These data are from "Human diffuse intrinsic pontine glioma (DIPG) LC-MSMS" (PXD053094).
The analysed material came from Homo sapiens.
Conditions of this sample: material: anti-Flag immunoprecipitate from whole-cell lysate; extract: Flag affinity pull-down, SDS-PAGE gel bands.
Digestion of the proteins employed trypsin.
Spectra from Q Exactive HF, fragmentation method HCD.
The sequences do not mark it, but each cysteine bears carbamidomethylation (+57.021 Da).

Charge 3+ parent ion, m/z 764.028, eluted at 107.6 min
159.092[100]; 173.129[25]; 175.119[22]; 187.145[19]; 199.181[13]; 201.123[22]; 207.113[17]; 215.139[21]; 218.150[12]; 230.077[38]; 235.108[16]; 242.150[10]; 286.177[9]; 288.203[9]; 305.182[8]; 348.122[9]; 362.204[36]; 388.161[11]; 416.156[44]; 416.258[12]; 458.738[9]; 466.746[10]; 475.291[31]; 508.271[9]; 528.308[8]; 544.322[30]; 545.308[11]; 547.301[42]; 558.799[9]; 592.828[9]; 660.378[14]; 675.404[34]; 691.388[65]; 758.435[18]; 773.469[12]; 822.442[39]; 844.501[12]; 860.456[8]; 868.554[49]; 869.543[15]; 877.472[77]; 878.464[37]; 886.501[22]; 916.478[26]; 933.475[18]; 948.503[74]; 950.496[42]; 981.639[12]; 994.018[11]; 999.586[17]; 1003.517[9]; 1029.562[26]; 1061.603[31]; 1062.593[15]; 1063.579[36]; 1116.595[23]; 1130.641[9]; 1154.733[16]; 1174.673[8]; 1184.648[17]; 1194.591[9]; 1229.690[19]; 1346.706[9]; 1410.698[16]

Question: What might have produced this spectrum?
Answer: DNWVSFMDTMLQM(+15.99)SILGSAK
Confidence: 99%
Other contenders: none

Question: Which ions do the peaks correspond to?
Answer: 159.09 (imm. W), 201.12 (y2-NH3), 218.15 (y2), 230.08 (b2), 286.18 (y6-NH3^2), 305.18 (y3), 348.12 (int MDT), 362.20 (y4), 388.16 (a3), 416.16 (b3), 466.75 (y9-H2O^2), 475.29 (y5), 675.40 (y7), 822.44 (y8), 886.50 (y9-CH4SO), 933.48 (y9-NH3), 950.50 (y9), 999.59 (y10-CH4SO), 1063.58 (y10), 1346.71 (y13-CH4SO), 1410.70 (y13)

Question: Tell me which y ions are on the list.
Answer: y2, y3, y4, y5, y7, y8, y9, y10 and y13.

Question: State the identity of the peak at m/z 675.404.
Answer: m/z 675.404 is assigned as y7, that is, the last 7 residues (SILGSAK), charge 1+.

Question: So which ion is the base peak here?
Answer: You are looking at imm. W at m/z 159.092, which corresponds to the immonium ion of tryptophan.

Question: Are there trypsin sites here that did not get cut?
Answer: No missed sites.